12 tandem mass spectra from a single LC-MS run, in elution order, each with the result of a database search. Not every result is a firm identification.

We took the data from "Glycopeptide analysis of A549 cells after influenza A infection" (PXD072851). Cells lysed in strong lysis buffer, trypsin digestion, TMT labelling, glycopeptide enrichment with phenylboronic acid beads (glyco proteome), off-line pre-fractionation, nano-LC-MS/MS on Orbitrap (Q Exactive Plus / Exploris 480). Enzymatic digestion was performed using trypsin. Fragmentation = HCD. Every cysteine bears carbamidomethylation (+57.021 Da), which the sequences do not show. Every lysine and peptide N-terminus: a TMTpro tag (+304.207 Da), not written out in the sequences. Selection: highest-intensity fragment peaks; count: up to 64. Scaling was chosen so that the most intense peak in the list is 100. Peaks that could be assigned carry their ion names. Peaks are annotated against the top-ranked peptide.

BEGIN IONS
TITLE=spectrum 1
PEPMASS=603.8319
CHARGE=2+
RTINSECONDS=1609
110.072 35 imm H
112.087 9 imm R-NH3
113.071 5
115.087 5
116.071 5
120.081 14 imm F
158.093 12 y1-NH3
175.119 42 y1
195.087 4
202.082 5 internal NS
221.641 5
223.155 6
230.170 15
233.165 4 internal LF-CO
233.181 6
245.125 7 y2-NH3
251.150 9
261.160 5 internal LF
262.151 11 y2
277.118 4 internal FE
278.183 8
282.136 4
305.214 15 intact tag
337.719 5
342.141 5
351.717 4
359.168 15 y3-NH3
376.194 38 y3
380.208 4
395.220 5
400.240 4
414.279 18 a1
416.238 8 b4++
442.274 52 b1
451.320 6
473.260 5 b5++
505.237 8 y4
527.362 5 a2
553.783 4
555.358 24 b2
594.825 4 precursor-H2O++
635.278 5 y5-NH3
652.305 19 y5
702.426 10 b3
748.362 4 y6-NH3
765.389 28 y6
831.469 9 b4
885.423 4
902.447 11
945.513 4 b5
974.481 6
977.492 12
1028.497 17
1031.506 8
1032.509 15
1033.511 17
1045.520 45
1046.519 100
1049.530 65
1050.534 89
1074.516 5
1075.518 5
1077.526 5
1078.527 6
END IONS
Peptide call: HLFENSR (confidence 99%)
Precursor mass error: +1.2 ppm
Matched intensity: 45%
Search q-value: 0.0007
Precursor neutral mass: 1205.649 Da

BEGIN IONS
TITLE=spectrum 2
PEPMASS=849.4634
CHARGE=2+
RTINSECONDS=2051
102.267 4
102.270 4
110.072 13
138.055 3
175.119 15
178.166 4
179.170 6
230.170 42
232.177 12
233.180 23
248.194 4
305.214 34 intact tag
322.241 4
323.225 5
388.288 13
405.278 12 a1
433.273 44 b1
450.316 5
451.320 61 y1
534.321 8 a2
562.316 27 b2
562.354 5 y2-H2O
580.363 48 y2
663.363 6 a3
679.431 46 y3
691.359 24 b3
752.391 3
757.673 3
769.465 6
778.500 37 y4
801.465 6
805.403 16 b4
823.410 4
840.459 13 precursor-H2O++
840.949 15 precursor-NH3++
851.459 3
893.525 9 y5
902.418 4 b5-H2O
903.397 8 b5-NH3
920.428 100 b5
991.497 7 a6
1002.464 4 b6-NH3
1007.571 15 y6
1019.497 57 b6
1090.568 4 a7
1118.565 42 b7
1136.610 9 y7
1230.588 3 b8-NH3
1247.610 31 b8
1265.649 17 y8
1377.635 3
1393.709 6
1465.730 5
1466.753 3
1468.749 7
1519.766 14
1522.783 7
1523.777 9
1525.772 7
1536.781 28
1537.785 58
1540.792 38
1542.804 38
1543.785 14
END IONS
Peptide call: QEENDVVEK (confidence 99%)
Precursor mass error: -0.4 ppm
Matched intensity: 63%
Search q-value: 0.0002
Precursor neutral mass: 1696.912 Da

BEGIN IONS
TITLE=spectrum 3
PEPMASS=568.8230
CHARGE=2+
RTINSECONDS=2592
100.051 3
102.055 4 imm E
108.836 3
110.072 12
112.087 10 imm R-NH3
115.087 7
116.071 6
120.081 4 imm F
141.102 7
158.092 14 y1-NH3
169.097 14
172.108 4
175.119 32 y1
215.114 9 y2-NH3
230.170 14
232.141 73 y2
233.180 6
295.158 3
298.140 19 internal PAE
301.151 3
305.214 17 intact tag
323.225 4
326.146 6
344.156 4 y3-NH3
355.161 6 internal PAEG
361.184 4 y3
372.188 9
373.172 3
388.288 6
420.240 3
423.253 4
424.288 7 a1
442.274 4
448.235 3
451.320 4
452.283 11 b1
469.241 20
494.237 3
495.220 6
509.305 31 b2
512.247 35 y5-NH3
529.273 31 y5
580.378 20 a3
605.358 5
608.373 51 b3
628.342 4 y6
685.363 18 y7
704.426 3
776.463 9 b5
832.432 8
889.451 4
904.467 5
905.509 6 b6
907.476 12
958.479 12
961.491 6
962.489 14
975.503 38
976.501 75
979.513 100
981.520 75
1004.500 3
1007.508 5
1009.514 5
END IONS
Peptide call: FGVPAEGR (confidence 99%)
Precursor mass error: +0.4 ppm
Matched intensity: 44%
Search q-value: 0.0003
Precursor neutral mass: 1135.631 Da

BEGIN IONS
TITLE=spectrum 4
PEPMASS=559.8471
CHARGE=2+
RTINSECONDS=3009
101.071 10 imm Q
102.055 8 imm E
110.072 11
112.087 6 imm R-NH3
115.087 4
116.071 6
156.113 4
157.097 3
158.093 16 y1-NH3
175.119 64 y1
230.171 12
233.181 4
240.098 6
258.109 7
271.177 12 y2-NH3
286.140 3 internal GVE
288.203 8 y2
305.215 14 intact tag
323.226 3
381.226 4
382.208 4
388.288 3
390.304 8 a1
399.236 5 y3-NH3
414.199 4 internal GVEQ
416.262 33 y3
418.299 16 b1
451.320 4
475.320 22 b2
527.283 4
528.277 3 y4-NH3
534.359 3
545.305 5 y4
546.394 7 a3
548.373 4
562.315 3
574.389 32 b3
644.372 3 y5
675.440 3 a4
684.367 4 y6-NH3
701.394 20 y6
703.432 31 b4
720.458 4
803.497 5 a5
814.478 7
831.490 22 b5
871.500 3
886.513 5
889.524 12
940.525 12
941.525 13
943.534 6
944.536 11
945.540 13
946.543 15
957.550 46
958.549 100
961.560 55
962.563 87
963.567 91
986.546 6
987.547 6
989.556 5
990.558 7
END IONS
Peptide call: LGVEQLR (confidence 50%); or IGVEQIR (confidence 50%)
The I/L forms fit the peaks equally well.
Precursor neutral mass: 1117.680 Da

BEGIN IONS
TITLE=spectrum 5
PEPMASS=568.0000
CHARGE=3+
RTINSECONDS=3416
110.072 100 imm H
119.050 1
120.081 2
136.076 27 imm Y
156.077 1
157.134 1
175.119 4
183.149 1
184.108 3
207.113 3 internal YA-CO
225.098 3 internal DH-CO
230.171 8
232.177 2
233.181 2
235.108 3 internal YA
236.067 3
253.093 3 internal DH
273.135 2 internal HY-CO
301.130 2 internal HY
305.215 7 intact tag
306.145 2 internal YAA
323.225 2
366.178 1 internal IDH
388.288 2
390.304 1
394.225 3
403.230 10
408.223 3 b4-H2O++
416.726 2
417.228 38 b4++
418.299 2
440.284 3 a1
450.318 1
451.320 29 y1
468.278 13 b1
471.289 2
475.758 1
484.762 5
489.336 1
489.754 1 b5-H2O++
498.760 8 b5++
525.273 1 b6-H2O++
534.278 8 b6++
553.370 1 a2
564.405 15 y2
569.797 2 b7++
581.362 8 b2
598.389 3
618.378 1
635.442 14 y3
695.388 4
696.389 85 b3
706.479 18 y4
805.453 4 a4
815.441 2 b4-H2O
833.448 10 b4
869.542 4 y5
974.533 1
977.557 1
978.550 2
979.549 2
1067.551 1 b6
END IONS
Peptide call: YIDHYAAIK (confidence 99%)
Precursor mass error: +2.0 ppm
Matched intensity: 85%
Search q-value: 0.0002
Precursor neutral mass: 1700.978 Da

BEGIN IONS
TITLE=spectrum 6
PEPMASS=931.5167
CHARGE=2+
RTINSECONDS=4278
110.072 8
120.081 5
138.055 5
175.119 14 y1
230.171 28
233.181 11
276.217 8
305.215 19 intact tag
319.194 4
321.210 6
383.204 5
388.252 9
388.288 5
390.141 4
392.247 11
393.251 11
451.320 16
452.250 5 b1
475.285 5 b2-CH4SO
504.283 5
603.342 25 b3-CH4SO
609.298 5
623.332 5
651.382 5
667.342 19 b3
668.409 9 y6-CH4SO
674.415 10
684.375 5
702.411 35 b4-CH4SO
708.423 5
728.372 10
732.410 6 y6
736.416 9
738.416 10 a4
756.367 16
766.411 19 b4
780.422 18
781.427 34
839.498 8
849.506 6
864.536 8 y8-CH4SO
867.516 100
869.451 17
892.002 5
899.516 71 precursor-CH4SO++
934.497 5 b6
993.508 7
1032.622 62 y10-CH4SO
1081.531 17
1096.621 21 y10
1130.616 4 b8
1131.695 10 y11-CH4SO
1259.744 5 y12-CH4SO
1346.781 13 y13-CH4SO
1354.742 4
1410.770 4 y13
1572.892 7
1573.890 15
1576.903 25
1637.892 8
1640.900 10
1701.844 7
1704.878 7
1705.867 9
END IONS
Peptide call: M(+15.99)SQVPAPVPLM(+15.99)SLR (confidence 90%)
Precursor mass error: +3.3 ppm
Matched intensity: 42%
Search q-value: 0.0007
Precursor neutral mass: 1861.019 Da

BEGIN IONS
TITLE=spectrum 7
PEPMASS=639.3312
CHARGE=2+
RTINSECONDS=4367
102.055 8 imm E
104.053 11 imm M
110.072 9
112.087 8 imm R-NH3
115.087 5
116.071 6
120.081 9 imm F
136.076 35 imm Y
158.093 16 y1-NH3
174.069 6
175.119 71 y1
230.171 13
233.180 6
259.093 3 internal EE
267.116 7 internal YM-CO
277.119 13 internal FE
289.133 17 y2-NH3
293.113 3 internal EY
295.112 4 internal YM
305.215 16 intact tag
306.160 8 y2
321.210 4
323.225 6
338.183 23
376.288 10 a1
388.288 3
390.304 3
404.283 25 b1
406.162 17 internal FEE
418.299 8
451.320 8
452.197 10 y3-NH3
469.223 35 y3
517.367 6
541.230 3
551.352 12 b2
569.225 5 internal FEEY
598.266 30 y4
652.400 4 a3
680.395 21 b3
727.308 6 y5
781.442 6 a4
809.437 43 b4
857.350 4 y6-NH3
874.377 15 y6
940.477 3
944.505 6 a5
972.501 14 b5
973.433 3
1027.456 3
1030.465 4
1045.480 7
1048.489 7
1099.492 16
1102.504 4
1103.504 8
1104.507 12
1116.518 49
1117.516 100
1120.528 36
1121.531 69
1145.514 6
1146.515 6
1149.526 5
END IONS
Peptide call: VFEEYMR (confidence 99%)
Precursor mass error: +2.5 ppm
Matched intensity: 52%
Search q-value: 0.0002
Precursor neutral mass: 1276.648 Da

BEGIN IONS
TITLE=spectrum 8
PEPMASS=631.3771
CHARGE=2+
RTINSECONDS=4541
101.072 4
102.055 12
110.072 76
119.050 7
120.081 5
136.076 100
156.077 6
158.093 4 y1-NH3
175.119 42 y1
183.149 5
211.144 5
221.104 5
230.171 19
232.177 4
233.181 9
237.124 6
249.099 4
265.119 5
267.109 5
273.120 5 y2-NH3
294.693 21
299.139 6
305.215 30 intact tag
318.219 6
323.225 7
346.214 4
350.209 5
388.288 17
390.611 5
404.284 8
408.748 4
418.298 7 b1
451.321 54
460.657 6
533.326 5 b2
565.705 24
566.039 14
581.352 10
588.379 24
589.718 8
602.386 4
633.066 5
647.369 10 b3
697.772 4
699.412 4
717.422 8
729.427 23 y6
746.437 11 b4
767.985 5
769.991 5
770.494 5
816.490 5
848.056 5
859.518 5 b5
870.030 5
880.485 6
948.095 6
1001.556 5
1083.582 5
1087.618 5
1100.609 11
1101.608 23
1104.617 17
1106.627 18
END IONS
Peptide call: LDNVLLDR (confidence 90%)
Precursor mass error: +2.7 ppm
Matched intensity: 18%
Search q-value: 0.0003
Precursor neutral mass: 1260.740 Da

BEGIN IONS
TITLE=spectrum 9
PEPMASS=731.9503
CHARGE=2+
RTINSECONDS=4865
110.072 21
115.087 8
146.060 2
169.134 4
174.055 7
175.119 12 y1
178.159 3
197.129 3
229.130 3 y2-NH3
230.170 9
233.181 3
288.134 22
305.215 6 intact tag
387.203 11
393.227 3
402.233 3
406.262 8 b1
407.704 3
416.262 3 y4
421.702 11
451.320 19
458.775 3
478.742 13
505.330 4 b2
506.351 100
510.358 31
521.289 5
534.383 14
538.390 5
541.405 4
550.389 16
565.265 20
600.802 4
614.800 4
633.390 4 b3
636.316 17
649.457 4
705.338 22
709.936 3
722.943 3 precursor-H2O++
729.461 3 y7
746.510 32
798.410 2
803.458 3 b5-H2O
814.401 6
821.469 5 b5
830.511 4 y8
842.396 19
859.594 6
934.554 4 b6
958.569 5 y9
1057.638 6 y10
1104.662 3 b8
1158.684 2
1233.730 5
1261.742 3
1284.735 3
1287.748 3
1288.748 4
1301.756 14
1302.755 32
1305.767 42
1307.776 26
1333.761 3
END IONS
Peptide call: TVQTSLLGLAR (confidence 90%)
Precursor mass error: +1.4 ppm
Matched intensity: 11%
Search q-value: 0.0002
Precursor neutral mass: 1461.886 Da

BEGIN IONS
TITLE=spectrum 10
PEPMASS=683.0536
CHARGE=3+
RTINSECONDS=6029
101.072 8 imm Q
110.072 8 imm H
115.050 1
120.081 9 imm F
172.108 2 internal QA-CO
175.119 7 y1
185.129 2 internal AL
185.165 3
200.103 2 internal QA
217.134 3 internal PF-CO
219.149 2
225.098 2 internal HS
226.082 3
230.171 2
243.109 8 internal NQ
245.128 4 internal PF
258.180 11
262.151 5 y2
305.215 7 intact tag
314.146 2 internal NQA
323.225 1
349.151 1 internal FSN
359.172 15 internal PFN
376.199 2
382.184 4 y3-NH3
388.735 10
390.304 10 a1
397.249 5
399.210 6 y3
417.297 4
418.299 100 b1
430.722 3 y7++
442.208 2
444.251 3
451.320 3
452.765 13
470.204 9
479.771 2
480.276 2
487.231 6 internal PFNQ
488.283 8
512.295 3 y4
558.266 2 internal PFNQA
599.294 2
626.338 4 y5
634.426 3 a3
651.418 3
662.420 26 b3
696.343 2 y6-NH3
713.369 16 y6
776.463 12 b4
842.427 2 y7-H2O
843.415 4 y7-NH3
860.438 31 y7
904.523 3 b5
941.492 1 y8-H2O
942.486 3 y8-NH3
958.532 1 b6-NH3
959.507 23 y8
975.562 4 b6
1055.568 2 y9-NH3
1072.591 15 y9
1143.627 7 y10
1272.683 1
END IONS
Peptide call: IPFNQALVFSNLHSR (confidence 99%)
Precursor mass error: +2.7 ppm
Matched intensity: 80%
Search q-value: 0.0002
Precursor neutral mass: 2046.139 Da

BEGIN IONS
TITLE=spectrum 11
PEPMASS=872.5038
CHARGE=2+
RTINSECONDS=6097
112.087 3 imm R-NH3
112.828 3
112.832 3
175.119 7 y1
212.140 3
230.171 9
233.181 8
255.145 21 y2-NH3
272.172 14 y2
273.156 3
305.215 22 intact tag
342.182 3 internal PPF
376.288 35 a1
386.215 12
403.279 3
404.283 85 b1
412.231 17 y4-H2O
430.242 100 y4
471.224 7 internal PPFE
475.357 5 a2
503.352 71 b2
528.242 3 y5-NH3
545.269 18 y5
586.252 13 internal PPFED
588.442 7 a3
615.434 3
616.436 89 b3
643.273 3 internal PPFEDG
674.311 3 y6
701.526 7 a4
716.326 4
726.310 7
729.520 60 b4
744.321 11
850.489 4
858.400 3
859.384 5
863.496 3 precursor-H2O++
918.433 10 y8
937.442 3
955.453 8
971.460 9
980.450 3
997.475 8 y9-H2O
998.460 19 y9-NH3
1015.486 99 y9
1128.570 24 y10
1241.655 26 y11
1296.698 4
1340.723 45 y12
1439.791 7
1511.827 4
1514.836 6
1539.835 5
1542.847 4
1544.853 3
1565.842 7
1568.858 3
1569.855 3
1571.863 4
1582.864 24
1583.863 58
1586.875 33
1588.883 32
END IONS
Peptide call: VVIIPPFEDGTPR (confidence 99%)
Precursor mass error: +2.2 ppm
Matched intensity: 73%
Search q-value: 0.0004
Precursor neutral mass: 1742.993 Da

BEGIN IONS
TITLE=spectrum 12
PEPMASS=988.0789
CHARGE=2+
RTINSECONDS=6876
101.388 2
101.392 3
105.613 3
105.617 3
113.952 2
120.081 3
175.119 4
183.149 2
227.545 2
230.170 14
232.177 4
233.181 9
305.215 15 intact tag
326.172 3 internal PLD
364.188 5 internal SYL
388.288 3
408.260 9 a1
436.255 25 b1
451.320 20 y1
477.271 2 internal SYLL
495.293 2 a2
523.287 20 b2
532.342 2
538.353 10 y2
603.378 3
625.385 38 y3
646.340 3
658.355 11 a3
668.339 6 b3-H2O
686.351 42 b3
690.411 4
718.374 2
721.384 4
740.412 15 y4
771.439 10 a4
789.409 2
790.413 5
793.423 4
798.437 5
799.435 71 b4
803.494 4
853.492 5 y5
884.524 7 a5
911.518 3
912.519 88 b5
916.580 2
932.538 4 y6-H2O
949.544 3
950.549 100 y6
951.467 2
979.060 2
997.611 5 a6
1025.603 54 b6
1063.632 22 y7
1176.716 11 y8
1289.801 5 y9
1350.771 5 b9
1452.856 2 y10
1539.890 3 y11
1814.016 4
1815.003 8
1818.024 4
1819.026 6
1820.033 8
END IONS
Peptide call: MSYLLLPLDSSK (confidence 99%)
Precursor mass error: +3.8 ppm
Matched intensity: 82%
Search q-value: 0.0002
Precursor neutral mass: 1974.143 Da